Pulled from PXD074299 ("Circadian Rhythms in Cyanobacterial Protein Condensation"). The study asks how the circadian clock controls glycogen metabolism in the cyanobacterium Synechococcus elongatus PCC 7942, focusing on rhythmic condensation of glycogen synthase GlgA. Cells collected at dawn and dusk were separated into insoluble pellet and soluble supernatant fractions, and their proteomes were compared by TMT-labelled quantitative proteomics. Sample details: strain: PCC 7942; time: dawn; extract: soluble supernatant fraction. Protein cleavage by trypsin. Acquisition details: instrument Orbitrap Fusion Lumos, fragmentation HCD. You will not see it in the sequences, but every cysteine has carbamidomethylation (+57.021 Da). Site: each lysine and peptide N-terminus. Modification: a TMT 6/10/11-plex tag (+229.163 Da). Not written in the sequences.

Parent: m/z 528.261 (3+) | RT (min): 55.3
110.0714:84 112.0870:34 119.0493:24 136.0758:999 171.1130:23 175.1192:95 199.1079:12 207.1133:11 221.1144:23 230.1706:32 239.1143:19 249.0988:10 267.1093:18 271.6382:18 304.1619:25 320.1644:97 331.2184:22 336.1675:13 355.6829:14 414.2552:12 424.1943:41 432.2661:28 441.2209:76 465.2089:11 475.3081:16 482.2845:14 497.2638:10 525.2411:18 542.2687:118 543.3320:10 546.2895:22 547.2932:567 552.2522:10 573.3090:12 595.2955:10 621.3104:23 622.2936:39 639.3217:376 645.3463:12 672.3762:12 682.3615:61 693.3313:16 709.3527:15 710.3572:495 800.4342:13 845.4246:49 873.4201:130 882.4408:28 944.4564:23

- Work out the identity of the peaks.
  175.12	y(1) +R
304.16	y(2) +E
441.22	y(3) +H
221.11	y(3)++
542.27	y(4) +T
271.64	y(4)++
639.32	y(5) +P
320.16	y(5)++
355.68	y(6)++ +A
331.22	b(1) +T
432.27	b(2) +T
547.29	b(3) +D
710.36	b(4) +Y
873.42	b(5) +Y
944.46	b(6) +A
424.19	y(3)-NH3
525.24	y(4)-NH3
621.31	y(5)-H2O
622.29	y(5)-NH3
693.33	y(6)-NH3
414.26	b(2)-H2O
682.36	a(4)
845.42	a(5)
171.11	int(PT-CO)
199.11	int(PT)
239.11	int(TH)
249.10	int(HE-H2O)
267.11	int(HE)
336.17	int(PTH)
465.21	int(PTHE)
110.07	H immonium
112.09	R-NH3 immonium
136.08	Y immonium
230.17	intact tag

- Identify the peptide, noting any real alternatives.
  TTDYYAPTHER (99%)
Probably co-isolated: ELAEQHYAVHR (3+), giving y(4) 482.28, b(3) 543.33, y(5) 645.35, b(4) 672.38, b(5) 800.43